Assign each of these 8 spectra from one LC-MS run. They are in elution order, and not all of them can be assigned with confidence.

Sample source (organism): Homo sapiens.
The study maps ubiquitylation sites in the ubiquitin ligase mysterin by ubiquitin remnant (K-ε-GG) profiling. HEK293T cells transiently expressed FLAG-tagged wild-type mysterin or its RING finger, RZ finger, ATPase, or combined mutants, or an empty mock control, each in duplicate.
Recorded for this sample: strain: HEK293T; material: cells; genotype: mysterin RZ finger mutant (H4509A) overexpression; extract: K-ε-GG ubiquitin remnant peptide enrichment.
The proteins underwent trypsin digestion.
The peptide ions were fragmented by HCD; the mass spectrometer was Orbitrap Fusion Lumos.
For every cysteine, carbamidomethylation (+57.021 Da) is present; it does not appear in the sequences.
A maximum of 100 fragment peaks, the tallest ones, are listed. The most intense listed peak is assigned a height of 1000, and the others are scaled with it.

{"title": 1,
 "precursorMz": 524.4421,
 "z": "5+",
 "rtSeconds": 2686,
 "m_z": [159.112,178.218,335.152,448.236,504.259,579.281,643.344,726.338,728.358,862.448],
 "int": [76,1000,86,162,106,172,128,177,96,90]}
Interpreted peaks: 335.152 [y2], 448.236 [y3], 579.281 [y4], 726.338 [y5]
First choice: AAAHHYGAQCDKPNK[+114.0429]EFMLCR (0.45) / AAAHHYGAQCDK[+114.0429]PNKEFMLCR (0.15)
The site of the modification is ambiguous.
Neutral mass: 2617.174 Da

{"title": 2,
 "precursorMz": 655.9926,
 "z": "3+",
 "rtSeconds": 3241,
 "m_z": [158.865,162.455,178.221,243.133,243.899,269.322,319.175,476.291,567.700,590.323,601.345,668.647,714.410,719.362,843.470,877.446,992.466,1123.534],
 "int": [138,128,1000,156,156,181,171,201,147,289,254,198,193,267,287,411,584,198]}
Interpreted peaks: 476.291 [y3], 590.323 [y4], 719.362 [y5], 877.446 [y7], 992.466 [y8], 601.345 [b5], 714.410 [b6], 843.470 [b7], 243.133 [internal-IE]
First choice: IDKLMIEMDGTENK[+114.0429]SK (0.95) / IDKLMIEMDGTENKSK[+114.0429] (0.05)
The site of the modification is ambiguous.
Elemental formula: C81H140N22O30S2
Precursor error: +0.6 ppm
Intensity explained: 53%
Neutral mass: 1964.956 Da

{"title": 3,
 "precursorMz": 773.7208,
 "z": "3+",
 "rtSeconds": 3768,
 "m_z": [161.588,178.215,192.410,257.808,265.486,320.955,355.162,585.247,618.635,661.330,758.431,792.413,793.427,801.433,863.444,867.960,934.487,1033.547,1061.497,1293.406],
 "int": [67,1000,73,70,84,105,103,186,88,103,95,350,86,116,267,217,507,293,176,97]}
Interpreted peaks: 792.413 [y8], 863.444 [y9], 934.487 [y10], 1033.547 [y11], 867.960 [y16^2], 355.162 [b3], 585.247 [b5], 801.433 [internal-PTNFK[+114.0429]V]
First choice: [-17.0265]-QKDTEPTNFK[+114.0429]VAAGTLDASTK (0.90)
Elemental formula: C99H159N27O37
Precursor error: +0.7 ppm
Intensity explained: 50%
Neutral mass: 2318.141 Da

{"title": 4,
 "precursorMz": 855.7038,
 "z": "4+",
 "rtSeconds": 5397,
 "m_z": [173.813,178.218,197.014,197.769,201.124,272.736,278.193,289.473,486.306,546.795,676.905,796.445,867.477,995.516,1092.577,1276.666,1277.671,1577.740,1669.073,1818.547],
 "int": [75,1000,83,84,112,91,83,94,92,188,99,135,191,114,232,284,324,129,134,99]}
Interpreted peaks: 486.306 [y4], 796.445 [y6], 867.477 [y7], 995.516 [y8], 1092.577 [y9], 546.795 [y9^2], 1276.666 [y11], 676.905 [b13-NH3^2], 201.124 [a2], 1277.671 [y11 isotope]
First choice: DIVHKPGPIVLTVAK[+114.0429]CWDPSPQAYFTLPR (0.30) / DIVHK[+114.0429]PGPIVLTVAKCWDPSPQAYFTLPR (0.25)
The site of the modification is ambiguous.
Neutral mass: 3418.786 Da

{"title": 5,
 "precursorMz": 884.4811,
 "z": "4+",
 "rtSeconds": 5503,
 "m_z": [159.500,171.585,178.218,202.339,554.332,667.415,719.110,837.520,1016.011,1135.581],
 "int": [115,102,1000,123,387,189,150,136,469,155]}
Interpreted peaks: 554.332 [y6], 667.415 [y7], 837.520 [y9], 1016.011 [b17^2]
First choice: YIK[+114.0429]QTSAILQQHYGGDIPASVAELVALPGVGPK (0.60)
Neutral mass: 3533.895 Da

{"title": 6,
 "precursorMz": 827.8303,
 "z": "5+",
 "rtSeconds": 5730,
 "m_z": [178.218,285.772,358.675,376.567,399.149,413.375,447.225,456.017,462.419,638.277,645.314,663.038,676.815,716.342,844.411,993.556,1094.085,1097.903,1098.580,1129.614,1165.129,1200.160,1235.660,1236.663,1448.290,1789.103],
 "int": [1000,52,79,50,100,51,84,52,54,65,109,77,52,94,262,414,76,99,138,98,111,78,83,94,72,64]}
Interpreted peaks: 993.556 [y15^2], 1200.160 [y20^2], 1235.660 [y21^2], 1097.903 [y30^3], 645.314 [b6], 716.342 [b7], 358.675 [b7^2], 844.411 [b8], 399.149 [internal-PDGE]
First choice: RCGTLGAQPDGEPAALAAAAAAEPPFYK[+114.0429]DVWQVIVKPR (0.45) / RCGTLGAQPDGEPAALAAAAAAEPPFYKDVWQVIVK[+114.0429]PR (0.15)
The site of the modification is ambiguous.
Neutral mass: 4134.115 Da

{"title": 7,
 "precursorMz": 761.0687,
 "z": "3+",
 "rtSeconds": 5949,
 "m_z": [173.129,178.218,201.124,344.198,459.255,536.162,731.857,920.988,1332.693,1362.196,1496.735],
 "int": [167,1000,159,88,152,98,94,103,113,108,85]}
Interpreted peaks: 459.255 [y4], 1332.693 [y11], 201.124 [b2], 344.198 [y3-H2O], 173.129 [a2]
First choice: SLLEPFVYLASK[+114.0429]MTQPQSK (0.60)
Neutral mass: 2280.184 Da

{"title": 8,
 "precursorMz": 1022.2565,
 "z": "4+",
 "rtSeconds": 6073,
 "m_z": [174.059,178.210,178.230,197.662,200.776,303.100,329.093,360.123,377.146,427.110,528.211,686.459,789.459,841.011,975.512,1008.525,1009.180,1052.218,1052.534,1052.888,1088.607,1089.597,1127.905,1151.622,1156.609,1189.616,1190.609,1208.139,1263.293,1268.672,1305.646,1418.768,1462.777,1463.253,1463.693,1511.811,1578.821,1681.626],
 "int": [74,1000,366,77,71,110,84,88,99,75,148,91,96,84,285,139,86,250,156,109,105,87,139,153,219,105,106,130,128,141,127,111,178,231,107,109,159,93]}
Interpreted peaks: 789.459 [y6], 975.512 [y8], 1088.607 [y9], 1151.622 [y20^2], 1268.672 [y22^2], 1511.811 [y26^2], 1089.597 [y28^3], 1156.609 [y30^3], 1189.616 [y31^3], 174.059 [b1], 303.100 [b2], 360.123 [b3]
First choice: [+42.0106]-MEGCVSNLMVCNLAYSGKLEELKESILADK[+114.0429]SLATR (0.90)
Elemental formula: C172H289N47O59S4
Precursor error: +0.7 ppm
Intensity explained: 27%
Neutral mass: 4084.997 Da